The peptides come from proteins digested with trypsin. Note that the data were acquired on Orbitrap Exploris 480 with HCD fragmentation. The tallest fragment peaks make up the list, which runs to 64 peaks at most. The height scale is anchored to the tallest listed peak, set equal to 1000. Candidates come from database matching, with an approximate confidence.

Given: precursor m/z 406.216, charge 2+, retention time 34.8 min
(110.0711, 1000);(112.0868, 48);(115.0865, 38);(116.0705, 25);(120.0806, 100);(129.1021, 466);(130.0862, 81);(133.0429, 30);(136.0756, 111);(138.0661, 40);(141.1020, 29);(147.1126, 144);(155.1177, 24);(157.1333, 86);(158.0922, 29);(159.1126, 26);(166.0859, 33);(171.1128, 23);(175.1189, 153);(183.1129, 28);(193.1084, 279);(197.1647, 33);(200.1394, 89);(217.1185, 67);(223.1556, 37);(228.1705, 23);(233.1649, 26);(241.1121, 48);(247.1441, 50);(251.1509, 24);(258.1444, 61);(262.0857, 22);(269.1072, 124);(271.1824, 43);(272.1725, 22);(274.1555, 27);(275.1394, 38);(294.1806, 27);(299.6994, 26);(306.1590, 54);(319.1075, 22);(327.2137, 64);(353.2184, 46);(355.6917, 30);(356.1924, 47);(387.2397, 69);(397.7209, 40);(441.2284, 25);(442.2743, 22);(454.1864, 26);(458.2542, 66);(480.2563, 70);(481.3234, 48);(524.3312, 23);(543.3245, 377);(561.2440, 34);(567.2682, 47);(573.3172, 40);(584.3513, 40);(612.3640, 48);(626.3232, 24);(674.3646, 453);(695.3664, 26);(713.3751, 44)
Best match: HMGIRPT
P(correct): 0.75
Competing matches: none found
What each peak is:
(110.0711, 1000) <imm. H>;(112.0868, 48) <imm. R-NH3>;(115.0865, 38) <?>;(116.0705, 25) <?>;(120.0806, 100) <?>;(129.1021, 466) <?>;(130.0862, 81) <?>;(133.0429, 30) <?>;(136.0756, 111) <?>;(138.0661, 40) <?>;(141.1020, 29) <?>;(147.1126, 144) <?>;(155.1177, 24) <?>;(157.1333, 86) <?>;(158.0922, 29) <?>;(159.1126, 26) <?>;(166.0859, 33) <?>;(171.1128, 23) <?>;(175.1189, 153) <?>;(183.1129, 28) <?>;(193.1084, 279) <?>;(197.1647, 33) <?>;(200.1394, 89) <?>;(217.1185, 67) <y2>;(223.1556, 37) <?>;(228.1705, 23) <?>;(233.1649, 26) <?>;(241.1121, 48) <a2>;(247.1441, 50) <?>;(251.1509, 24) <?>;(258.1444, 61) <?>;(262.0857, 22) <?>;(269.1072, 124) <b2>;(271.1824, 43) <?>;(272.1725, 22) <?>;(274.1555, 27) <?>;(275.1394, 38) <?>;(294.1806, 27) <?>;(299.6994, 26) <?>;(306.1590, 54) <?>;(319.1075, 22) <?>;(327.2137, 64) <GIR internal>;(353.2184, 46) <?>;(355.6917, 30) <?>;(356.1924, 47) <y3-NH3>;(387.2397, 69) <?>;(397.7209, 40) <?>;(441.2284, 25) <?>;(442.2743, 22) <?>;(454.1864, 26) <?>;(458.2542, 66) <MGIR internal>;(480.2563, 70) <?>;(481.3234, 48) <?>;(524.3312, 23) <?>;(543.3245, 377) <y5>;(561.2440, 34) <?>;(567.2682, 47) <?>;(573.3172, 40) <?>;(584.3513, 40) <?>;(612.3640, 48) <?>;(626.3232, 24) <?>;(674.3646, 453) <y6>;(695.3664, 26) <?>;(713.3751, 44) <?>